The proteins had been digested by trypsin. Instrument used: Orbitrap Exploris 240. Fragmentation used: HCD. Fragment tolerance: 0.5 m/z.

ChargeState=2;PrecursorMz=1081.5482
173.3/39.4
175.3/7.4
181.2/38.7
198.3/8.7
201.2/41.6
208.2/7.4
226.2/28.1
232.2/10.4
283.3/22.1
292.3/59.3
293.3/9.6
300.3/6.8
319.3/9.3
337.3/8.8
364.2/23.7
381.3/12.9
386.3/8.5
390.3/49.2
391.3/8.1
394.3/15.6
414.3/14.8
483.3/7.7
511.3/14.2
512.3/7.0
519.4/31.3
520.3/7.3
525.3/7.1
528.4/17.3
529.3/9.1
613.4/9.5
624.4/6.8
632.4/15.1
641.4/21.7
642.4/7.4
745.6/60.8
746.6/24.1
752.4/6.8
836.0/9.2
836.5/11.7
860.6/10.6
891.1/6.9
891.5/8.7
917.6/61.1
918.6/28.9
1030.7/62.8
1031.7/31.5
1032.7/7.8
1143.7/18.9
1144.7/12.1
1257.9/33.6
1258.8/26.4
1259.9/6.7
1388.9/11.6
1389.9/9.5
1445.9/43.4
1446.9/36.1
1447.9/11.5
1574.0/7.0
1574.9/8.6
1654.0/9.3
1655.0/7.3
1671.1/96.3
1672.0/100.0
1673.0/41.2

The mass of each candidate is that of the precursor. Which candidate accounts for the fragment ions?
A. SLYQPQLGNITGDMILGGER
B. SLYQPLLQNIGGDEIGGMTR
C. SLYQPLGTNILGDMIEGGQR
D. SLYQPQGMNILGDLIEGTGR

Answer D: SLYQPQGMNILGDLIEGTGR.

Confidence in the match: 99%
Fragment annotation: y16 13C = 1672.0 | y16 = 1671.1 | y10 = 1030.7 | y9 = 917.6 | y7 = 745.6 | y4 = 390.3 | y14 = 1445.9 | b2 = 201.2 | a2 = 173.3 | y14 13C = 1446.9 | y12 = 1257.9 | y10 13C = 1031.7 | y5 = 519.4 | y9 13C = 918.6 | y12 13C = 1258.8 | y7 13C = 746.6 | b3 = 364.2 | y11 = 1143.7 | y6 = 632.4 | y11 13C = 1144.7 | y13 = 1388.9 | y8 = 860.6 | y2 = 232.2 | y13 13C = 1389.9 | y16-NH3 = 1654.0 | y16²⁺ = 836.0 | y4 13C = 391.3 | y1 = 175.3 | y16-NH3 13C = 1655.0 | y5 13C = 520.3 | y15 = 1574.0 | y17-H2O²⁺ = 891.1